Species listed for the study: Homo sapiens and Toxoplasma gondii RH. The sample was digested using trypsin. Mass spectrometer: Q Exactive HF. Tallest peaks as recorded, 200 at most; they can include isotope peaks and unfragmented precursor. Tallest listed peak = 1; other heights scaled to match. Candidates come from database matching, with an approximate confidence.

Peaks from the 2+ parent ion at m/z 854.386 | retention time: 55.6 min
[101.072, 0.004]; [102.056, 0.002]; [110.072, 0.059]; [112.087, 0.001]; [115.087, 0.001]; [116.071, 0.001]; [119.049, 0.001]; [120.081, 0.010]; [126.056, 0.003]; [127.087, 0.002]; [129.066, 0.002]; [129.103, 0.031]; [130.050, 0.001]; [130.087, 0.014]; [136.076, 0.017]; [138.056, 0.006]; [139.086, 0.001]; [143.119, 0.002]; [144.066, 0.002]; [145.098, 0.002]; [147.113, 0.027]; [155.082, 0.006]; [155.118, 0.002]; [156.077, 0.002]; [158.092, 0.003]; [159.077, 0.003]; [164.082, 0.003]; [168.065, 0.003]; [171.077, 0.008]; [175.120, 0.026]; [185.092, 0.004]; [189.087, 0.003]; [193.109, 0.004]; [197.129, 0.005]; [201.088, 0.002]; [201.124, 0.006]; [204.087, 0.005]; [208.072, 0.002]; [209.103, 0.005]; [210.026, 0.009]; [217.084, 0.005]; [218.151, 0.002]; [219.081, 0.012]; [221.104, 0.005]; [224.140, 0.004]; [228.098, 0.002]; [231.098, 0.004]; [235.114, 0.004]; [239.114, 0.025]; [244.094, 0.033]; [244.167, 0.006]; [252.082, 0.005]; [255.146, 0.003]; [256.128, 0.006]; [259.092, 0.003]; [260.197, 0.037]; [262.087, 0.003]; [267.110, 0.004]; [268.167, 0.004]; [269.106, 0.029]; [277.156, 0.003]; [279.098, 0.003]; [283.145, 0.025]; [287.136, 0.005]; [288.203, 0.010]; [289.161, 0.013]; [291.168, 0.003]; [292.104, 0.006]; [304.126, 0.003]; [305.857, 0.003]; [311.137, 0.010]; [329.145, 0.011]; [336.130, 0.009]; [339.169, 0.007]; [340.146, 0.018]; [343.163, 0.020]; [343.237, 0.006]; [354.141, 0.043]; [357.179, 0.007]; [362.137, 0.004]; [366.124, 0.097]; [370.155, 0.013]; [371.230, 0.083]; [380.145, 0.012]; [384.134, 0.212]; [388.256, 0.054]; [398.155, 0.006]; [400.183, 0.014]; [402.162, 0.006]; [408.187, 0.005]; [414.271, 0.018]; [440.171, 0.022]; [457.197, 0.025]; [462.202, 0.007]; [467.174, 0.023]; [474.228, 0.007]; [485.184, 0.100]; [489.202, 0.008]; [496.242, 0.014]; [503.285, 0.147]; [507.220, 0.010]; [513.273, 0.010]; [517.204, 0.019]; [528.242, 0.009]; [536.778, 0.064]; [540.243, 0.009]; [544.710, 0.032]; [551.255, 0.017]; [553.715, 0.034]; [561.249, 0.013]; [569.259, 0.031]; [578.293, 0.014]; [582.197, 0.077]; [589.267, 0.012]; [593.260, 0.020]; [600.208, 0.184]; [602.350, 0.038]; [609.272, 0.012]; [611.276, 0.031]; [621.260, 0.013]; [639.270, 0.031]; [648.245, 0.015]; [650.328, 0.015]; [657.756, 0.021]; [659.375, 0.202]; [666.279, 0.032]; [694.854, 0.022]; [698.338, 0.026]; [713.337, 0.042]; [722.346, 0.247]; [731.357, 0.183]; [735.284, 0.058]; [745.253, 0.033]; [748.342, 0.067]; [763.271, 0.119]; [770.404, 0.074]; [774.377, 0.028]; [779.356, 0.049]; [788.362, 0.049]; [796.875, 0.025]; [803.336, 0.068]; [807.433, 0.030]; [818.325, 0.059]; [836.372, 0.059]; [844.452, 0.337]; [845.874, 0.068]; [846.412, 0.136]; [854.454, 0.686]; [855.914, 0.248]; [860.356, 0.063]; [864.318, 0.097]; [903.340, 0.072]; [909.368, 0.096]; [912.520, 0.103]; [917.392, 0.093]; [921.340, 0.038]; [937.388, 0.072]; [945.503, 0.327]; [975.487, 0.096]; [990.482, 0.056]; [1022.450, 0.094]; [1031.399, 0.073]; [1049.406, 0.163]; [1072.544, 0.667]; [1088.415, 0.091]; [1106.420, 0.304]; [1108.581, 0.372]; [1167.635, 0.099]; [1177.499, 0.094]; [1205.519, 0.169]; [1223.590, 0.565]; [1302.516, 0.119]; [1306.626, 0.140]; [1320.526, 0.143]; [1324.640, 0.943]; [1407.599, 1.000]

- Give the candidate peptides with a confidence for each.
  1. DMHTDYTGQGVDQLK	0.99

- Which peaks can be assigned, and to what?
  101.072 [Imm-Q], 110.072 [Imm-H], 129.103 [y1-18], 130.087 [y1-17], 136.076 [Imm-Y], 147.113 [y1], 159.077 [TG internal], 189.087 [TD-28 internal], 217.084 [TD internal], 219.081 [a2], 221.104 [HT-18 internal], 239.114 [HT internal], 244.094 [DQ internal], 260.197 [y2], 269.106 [MH internal], 279.098 [DY internal], 287.136 [TGQ internal], 336.130 [HTD-18 internal], 343.163 [VDQ internal], 354.141 [HTD internal], 357.179 [DQL internal], 362.137 [TDY-18 internal], 366.124 [b3-18], 370.155 [MHT internal], 371.230 [y3-17], 380.145 [TDY internal], 384.134 [b3], 388.256 [y3], 400.183 [QGVD internal], 467.174 [b4-18], 485.184 [b4], 503.285 [y4], 517.204 [HTDY internal], 544.710 [b10-18^2], 553.715 [b10^2], 582.197 [b5-18], 600.208 [b5], 602.350 [y5], 659.375 [y6], 722.346 [y13-18^2], 731.357 [y13^2], 745.253 [b6-18], 763.271 [b6], 770.404 [y7-17], 788.362 [y14-17^2], 796.875 [y14^2], 844.452 [y8], 845.874 [parent-17^2], 864.318 [b7], 903.340 [b8-18], 921.340 [b8], 945.503 [y9], 1031.399 [b9-18], 1049.406 [b9], 1088.415 [b10-18], 1106.420 [b10], 1108.581 [y10], 1223.590 [y11], 1302.516 [b12-18], 1306.626 [y12-18], 1320.526 [b12], 1324.640 [y12]

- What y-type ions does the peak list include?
  y1, y2, y3, y4, y5, y6, y8, y9, y10, y11, y12, y13 and y14.

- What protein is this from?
  Bifunctional dihydrofolate reductase-thymidylate synthase (Q07422, Toxoplasma gondii), residues 442 to 456.